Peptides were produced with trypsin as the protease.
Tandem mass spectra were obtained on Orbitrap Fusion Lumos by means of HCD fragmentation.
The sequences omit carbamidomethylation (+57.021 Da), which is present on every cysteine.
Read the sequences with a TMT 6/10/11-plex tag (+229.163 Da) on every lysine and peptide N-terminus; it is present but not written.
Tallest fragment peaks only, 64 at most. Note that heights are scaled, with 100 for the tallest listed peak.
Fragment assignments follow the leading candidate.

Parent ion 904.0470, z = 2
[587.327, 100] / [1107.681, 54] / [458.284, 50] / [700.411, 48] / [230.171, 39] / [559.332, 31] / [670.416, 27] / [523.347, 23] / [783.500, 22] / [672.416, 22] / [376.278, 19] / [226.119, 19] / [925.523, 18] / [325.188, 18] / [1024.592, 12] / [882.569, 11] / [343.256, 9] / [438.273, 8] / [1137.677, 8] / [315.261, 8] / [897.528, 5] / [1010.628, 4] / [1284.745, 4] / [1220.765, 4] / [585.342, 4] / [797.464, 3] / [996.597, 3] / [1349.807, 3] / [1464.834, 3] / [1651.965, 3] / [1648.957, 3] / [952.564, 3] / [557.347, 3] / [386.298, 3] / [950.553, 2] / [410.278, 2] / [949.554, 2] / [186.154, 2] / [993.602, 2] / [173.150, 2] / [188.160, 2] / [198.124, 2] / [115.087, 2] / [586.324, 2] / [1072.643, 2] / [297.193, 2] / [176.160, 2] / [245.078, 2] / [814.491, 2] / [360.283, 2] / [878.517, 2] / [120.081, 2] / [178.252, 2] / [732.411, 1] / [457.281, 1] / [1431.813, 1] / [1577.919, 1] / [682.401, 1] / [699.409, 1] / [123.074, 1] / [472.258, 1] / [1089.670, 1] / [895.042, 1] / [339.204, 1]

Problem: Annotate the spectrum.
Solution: y1 +K at 376.278 | y2 +F at 523.347 | y3 +F at 670.416 | y4 +L at 783.500 | y5 +V at 882.569 | y6 +Q at 1010.628 | y7 +P at 1107.681 | y8 +I at 1220.765 | y9 +E at 1349.807 | y10 +D at 1464.834 | b1 +L at 343.256 | b2 +D at 458.284 | b3 +E at 587.327 | b4 +I at 700.411 | b5 +P at 797.464 | b6 +Q at 925.523 | b7 +V at 1024.592 | b8 +L at 1137.677 | b9 +F at 1284.745 | b10 +F at 1431.813 | y6-17 at 993.602 | b4-18 at 682.401 | a1 at 315.261 | a3 at 559.332 | a4 at 672.416 | a6 at 897.528 | a7 at 996.597 | prec-18^2+ at 895.042 | internal PQ-28 at 198.124 | internal PQ at 226.119 | internal DE at 245.078 | internal PQV at 325.188 | internal IPQ at 339.204 | internal IPQV at 438.273 | internal PQVLF at 585.342 | internal PQVLFF at 732.411 | imm F at 120.081 | tag ion at 230.171

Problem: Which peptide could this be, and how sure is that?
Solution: LDEIPQVLFFK
Confidence in the match: confident

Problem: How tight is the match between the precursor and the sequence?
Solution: Referenced to the computed m/z of 904.0421, the error is +5.4 ppm.

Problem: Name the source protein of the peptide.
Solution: Thioredoxin domain protein (Dhaf_0850, B8FX27), residues 71 to 81.